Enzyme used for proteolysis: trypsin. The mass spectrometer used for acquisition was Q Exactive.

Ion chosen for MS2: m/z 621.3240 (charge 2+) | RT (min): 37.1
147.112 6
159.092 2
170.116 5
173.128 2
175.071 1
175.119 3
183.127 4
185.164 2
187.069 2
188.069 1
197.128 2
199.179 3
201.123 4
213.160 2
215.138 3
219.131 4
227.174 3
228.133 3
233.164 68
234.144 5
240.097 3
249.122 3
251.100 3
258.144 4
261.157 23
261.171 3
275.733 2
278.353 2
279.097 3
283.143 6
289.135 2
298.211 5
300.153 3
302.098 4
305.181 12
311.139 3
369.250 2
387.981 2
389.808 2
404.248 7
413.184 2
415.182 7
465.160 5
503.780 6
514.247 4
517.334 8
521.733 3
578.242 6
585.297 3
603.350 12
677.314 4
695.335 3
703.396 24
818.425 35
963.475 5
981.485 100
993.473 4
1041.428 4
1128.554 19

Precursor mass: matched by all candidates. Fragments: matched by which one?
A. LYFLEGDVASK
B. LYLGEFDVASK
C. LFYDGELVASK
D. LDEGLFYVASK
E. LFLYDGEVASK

C: LFYDGELVASK.

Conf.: very strong, 99%
Interpreted peaks: y9 at 981.485, a2 at 233.164, y8 at 818.425, y7 at 703.396, b2 at 261.157, y10 at 1128.554, y3 at 305.181, y5 at 517.334, y4 at 404.248, int(DGEL) at 415.182, int(FY-CO) at 283.143, y1 at 147.112, y9-H2O at 963.475, y2 at 234.144, int(YDGE) at 465.160, int(DGE) at 302.098, int(VAS) at 258.144, int(YD) at 279.097, int(FY) at 311.139, int(YD-CO) at 251.100, int(GEL) at 300.153, int(LV-CO) at 185.164, int(GE) at 187.069, int(LV) at 213.160